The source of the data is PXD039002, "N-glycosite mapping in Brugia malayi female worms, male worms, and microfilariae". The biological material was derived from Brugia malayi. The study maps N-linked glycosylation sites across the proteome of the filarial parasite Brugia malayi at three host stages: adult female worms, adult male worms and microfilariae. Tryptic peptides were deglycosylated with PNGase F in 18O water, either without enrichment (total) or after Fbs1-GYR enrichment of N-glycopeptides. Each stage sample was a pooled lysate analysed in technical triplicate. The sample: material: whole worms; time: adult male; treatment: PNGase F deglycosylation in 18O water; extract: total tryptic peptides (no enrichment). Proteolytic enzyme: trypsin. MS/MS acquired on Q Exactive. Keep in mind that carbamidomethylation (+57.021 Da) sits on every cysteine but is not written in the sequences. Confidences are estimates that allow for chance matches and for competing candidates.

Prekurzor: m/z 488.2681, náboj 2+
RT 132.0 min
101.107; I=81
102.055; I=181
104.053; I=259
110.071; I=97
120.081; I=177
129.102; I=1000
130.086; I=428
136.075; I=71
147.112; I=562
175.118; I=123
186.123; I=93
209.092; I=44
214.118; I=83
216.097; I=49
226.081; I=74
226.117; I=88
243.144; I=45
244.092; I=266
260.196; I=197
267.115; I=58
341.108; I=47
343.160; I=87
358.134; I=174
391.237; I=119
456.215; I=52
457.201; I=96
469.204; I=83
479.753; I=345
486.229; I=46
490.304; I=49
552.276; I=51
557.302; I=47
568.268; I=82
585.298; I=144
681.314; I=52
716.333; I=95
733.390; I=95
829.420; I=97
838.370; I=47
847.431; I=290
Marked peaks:
m/z 147.11: y1 +K
m/z 260.20: y2 +L
m/z 391.24: y3 +M
m/z 490.30: y4 +V
m/z 733.39: y6 +EN
m/z 847.43: y7 +N
m/z 243.14: b2 +KN
m/z 486.23: b4 +EN
m/z 585.30: b5 +V
m/z 716.33: b6 +M
m/z 829.42: b7 +L
m/z 129.10: y1-H2O
m/z 130.09: y1-NH3
m/z 226.12: b2-NH3
m/z 469.20: b4-NH3
m/z 568.27: b5-NH3
m/z 101.11: a1
m/z 557.30: a5
m/z 479.75: prec-NH3^2+
m/z 186.12: NV-CO internal
m/z 214.12: NV internal
m/z 216.10: NE-CO internal
m/z 226.08: NE-H2O internal
m/z 244.09: NE internal
m/z 343.16: ENV internal
m/z 358.13: NEN internal
m/z 457.20: NENV internal
m/z 102.06: imm E
m/z 104.05: imm M
Possible identities: {"KNENVMLK": "99%"}
PTMs: none
Molecular formula: C41H74N12O13S
Precursor error: -0.3 ppm
Matched intensity: 87%
Observed mass: 974.522 Da
Order taken from the database: E3-N4